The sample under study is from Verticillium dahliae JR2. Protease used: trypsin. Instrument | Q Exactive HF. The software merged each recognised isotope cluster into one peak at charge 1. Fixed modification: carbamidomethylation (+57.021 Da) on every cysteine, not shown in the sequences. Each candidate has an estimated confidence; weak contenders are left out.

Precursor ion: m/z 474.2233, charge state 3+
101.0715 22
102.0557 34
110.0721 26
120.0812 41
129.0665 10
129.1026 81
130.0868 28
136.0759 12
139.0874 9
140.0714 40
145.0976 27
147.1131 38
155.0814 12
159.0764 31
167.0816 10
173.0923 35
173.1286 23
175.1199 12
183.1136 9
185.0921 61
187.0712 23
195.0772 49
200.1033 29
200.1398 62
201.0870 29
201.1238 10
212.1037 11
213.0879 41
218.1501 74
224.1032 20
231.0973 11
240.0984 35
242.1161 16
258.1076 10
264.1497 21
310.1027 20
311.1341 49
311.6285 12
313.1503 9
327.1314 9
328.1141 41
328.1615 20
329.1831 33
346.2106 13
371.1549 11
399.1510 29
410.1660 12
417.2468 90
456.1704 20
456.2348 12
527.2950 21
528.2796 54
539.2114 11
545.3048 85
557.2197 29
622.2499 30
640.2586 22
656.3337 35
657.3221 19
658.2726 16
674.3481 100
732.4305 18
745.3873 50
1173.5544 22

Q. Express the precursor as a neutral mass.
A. Taking the proton mass 1.00728 off the m/z and then multiplying by 3 gives 1419.648 Da.

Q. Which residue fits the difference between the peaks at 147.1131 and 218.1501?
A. Here the gap is 71.0370, a match for alanine (A) with its residue mass of 71.0371.

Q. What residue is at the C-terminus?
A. K, lysine.

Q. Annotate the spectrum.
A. [(147.1131, "y1 +K"), (218.1501, "y2 +A"), (346.2106, "y3 +Q"), (417.2468, "y4 +A"), (545.3048, "y5 +Q"), (674.3481, "y6 +E"), (745.3873, "y7 +A"), (231.0973, "b2 +ET"), (129.1026, "y1-18"), (130.0868, "y1-17"), (200.1398, "y2-18"), (201.1238, "y2-17"), (329.1831, "y3-17"), (528.2796, "y5-17"), (656.3337, "y6-18"), (657.3221, "y6-17"), (213.0879, "b2-18"), (328.1141, "b3-18"), (399.1510, "b4-18"), (456.1704, "b5-18"), (557.2197, "b6-18"), (658.2726, "b7-18"), (102.0557, "a1"), (129.0665, "internal-AG"), (145.0976, "internal-TA-28"), (155.0814, "internal-TA-18"), (159.0764, "internal-GT"), (173.0923, "internal-TA"), (187.0712, "internal-DA"), (200.1033, "internal-QA"), (201.0870, "internal-AE"), (240.0984, "internal-EQ-18"), (258.1076, "internal-EQ"), (328.1615, "internal-QAQ"), (101.0715, "imm(Q)")]

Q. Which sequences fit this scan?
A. ETDAGTTAEQAQAK
Certainty: 0.99

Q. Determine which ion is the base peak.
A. For m/z 674.3481, the assignment is y6: the last 6 residues (EQAQAK), charge 1+.